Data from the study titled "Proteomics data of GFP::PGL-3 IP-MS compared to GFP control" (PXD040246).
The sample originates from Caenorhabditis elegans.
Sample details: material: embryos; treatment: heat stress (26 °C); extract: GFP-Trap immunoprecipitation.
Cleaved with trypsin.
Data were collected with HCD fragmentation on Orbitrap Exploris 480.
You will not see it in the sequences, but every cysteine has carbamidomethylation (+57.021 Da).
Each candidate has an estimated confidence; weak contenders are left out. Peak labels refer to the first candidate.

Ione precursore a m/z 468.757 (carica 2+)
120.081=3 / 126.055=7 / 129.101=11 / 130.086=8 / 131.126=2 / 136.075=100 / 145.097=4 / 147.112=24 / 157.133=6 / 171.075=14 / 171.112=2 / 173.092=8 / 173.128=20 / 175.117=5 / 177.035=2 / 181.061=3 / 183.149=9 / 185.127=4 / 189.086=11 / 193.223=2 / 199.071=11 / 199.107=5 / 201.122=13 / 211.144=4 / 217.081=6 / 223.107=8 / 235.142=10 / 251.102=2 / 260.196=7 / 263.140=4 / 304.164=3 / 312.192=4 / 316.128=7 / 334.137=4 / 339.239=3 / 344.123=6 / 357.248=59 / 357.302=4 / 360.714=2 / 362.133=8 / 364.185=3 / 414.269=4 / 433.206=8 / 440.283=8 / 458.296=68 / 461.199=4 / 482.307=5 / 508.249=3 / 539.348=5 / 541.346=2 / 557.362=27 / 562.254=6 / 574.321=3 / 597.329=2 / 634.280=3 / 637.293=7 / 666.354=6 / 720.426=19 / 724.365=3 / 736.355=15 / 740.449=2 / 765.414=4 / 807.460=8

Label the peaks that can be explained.
- y1, 147.112
- y2, 260.196
- y3, 357.248
- y4, 458.296
- y5, 557.362
- y6, 720.426
- y6^2+, 360.714
- y7, 807.460
- b2, 217.081
- y1-H2O, 129.101
- y1-NH3, 130.086
- y3-H2O, 339.239
- y4-H2O, 440.283
- y5-H2O, 539.348
- b2-H2O, 199.071
- b3-H2O, 362.133
- b4-H2O, 461.199
- b5-H2O, 562.254
- a2, 189.086
- int. TP-CO, 171.112
- int. VT-CO, 173.128
- int. PL-CO, 183.149
- int. TP, 199.107
- int. VT, 201.122
- int. PL, 211.144
- int. SY-CO, 223.107
- int. YV-CO, 235.142
- int. SY, 251.102
- int. YV, 263.140
- int. TPL, 312.192
- int. YVT, 364.185
- imm. Y, 136.075

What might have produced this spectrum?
{"ESYVTPLK": "99%"}

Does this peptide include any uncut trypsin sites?
The peptide contains none.

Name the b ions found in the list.
b2.

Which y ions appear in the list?
y1, y2, y3, y4, y5, y6 and y7.